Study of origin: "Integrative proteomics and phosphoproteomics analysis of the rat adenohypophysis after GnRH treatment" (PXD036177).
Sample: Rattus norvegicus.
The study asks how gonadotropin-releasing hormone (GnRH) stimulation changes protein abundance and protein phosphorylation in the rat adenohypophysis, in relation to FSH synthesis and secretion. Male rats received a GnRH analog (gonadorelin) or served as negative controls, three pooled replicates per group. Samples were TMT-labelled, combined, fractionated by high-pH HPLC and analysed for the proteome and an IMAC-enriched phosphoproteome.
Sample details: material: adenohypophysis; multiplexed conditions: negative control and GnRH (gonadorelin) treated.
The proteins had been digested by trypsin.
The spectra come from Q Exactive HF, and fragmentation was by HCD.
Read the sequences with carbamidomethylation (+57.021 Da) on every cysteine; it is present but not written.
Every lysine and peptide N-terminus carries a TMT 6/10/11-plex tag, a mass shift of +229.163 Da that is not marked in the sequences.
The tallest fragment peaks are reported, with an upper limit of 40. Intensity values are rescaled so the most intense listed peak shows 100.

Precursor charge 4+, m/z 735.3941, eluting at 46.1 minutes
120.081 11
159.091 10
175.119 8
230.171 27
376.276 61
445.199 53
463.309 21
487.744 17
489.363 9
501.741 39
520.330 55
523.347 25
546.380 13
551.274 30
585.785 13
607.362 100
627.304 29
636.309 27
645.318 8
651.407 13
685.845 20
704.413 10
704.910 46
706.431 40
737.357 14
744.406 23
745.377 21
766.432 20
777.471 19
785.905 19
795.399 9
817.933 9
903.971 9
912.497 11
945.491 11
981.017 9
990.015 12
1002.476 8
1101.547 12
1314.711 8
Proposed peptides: {"YEHDDIVSTVTVLSSGTQAVSGSK": "90%"}
Precursor error: +4.6 ppm
Bonds covered: 11 of 23
Protein: Methylosome protein WDR77 (Wdr77, Q4QR85)
Location: 122-145
Observed mass: 2937.547 Da
Stretches of unproven order: Y1-D5, S8-T9, V10-T11, V12-Q18
Fragment matches: tag ion 230.17 | y1 376.28 | b5(2+) 445.20 | y2 463.31 | b6(2+) 501.74 | y3 520.33 | b7(2+) 551.27 | b8-18(2+) 585.79 | y4 607.36 | b9-18(2+) 636.31 | b9(2+) 645.32 | b10-18(2+) 685.85 | y5 706.43 | b11(2+) 745.38 | y6 777.47 | b12-18(2+) 785.91 | b6 1002.48 | b7 1101.55